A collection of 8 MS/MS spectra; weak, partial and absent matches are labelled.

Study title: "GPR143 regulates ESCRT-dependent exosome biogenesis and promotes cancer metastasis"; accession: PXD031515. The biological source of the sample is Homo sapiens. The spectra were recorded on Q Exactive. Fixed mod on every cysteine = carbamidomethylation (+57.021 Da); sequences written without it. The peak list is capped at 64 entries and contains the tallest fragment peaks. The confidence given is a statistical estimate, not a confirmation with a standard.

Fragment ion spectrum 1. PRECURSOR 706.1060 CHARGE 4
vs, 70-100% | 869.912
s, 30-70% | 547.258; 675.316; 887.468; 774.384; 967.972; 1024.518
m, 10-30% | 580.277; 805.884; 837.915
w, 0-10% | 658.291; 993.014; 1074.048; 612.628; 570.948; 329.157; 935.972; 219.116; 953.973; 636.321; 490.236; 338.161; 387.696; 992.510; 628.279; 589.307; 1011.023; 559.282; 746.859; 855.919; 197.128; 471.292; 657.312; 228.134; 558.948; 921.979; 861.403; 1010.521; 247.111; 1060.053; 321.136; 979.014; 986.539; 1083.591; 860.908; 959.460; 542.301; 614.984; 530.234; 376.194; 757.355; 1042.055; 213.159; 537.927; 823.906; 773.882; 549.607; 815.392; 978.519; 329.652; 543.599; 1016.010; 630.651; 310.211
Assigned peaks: no ion series assigned
Peptide matches: not identified
Neutral mass: 2820.395 Da

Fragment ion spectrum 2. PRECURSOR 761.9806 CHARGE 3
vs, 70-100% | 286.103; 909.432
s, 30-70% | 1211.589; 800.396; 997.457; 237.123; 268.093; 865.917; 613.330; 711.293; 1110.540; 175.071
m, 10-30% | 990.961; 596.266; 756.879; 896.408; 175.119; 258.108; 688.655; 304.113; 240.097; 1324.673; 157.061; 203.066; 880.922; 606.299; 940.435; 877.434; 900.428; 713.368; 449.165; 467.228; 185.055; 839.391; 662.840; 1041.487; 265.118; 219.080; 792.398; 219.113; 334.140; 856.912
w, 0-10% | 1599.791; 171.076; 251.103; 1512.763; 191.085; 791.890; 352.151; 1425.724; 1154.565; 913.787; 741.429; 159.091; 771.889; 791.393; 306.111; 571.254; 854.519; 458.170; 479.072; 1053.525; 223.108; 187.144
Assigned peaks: no ion series assigned
Peptide matches: unknown
Neutral mass: 2282.920 Da

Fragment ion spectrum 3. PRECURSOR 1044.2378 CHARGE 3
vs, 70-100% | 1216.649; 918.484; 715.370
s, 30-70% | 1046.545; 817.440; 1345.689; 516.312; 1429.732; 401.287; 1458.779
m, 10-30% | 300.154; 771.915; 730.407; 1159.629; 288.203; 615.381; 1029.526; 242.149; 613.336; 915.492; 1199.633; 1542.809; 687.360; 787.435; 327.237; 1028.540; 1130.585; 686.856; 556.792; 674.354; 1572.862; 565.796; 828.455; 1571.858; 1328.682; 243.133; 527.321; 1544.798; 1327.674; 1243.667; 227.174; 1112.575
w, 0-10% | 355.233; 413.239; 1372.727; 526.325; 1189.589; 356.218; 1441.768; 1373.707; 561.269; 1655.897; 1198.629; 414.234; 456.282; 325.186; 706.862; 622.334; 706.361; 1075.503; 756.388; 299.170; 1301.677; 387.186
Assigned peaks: no ion series assigned
Peptide matches: unknown
Neutral mass: 3129.692 Da

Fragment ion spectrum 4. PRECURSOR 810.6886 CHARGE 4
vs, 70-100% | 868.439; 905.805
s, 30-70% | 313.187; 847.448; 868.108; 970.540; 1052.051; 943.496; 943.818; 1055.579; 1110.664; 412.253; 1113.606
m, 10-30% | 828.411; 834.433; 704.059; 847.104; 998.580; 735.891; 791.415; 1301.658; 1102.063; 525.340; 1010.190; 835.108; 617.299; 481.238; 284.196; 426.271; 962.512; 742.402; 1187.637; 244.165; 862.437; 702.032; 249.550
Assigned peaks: no ion series assigned
Peptide matches: no peptide assigned
Neutral mass: 3238.725 Da

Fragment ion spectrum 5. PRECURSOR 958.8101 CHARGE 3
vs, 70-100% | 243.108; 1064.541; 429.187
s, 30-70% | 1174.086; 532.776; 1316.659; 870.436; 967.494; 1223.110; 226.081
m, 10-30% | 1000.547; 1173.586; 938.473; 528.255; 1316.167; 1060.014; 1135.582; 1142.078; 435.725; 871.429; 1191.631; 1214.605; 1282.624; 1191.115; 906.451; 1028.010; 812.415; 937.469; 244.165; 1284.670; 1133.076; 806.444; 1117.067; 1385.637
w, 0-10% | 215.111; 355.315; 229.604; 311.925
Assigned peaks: no ion series assigned
Peptide matches: no confident match
Neutral mass: 2873.408 Da

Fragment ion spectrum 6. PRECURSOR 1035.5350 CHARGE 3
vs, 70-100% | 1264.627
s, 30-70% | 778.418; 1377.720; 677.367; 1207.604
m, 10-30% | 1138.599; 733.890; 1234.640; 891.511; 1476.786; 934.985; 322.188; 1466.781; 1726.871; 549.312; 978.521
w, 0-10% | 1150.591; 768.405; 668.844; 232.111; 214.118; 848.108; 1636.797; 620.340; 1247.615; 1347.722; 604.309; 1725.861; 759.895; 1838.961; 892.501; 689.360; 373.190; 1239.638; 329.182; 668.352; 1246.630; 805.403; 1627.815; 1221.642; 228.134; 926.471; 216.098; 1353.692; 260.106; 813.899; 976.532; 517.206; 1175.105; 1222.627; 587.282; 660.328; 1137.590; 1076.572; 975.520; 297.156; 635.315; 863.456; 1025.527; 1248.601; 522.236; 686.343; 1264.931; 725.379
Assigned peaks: no ion series assigned
Peptide matches: unassigned
Neutral mass: 3103.583 Da

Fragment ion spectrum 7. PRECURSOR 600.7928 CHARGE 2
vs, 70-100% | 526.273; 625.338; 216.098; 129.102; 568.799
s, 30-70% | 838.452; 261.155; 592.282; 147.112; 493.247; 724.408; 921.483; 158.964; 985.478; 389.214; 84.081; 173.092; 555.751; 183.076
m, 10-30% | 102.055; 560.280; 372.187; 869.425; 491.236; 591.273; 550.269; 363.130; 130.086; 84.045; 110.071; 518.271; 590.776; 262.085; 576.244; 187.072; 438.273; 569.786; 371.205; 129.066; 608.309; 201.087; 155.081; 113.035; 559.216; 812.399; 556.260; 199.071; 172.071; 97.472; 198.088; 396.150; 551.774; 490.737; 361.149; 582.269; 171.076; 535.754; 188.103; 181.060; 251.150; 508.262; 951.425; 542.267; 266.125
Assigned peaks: y1 (147.112), y2 (261.155), y3 (389.214), y4 (526.273), y5 (625.338), y6 (724.408), y7 (838.452), y8++ (493.247), y9++ (550.269), b2 (216.098), b3 (363.130), b5 (576.244), y1-H2O (129.102), y1-NH3 (130.086), y3-H2O (371.205), y3-NH3 (372.187), y4-H2O (508.262), y5-NH3 (608.309), y8-CH4SO (921.483), y9-CH4SO++ (518.271), b2-H2O (198.088), b2-NH3 (199.071), b5-NH3 (559.216), a2 (188.103), prec-CH4SO++ (568.799), prec-NH3++ (592.282), int NM[+15.9949] (262.085), int HQ (266.125), int M[+15.9949]NV (361.149), imm(Q-NH3) (84.045), imm(K-NH3) (84.081), imm(H) (110.071)
Peptide matches:
  TNM[+15.9949]NVVHQNK (99%)
Backbone bonds with an ion: 9 of 9 | Organism: Homo sapiens | Neutral mass: 1199.571 Da

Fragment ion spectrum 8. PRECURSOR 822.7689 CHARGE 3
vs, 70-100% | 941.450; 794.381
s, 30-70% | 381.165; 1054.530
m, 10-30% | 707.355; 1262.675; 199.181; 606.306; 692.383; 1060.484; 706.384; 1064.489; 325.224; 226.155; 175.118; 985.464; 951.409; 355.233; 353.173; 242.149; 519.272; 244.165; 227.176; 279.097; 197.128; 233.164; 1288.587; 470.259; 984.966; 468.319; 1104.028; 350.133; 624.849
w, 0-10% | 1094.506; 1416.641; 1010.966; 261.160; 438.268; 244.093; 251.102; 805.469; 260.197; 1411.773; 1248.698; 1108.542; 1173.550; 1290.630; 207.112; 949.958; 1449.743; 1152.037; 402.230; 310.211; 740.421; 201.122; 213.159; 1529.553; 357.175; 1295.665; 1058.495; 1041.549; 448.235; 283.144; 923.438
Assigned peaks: y1 (175.118), y3 (448.235), y4 (519.272), y5 (606.306), y6 (707.355), y7 (794.381), y8 (941.450), y9 (1054.530), b2 (226.155), b3 (325.224), b12 (1248.698), b12++ (624.849), b13 (1411.773), b13++ (706.384), y8-H2O (923.438), int PVL (310.211), int LQL (355.233), int QLD (357.175), int PVLQ (438.268), int LQLD (470.259)
Peptide matches:
  PKVPVLQLDSGNYLFSTSAICR at M+1 (99%)
Backbone bonds with an ion: 11 of 21 | Organism: Homo sapiens | Neutral mass: 2465.285 Da (M+1 peak)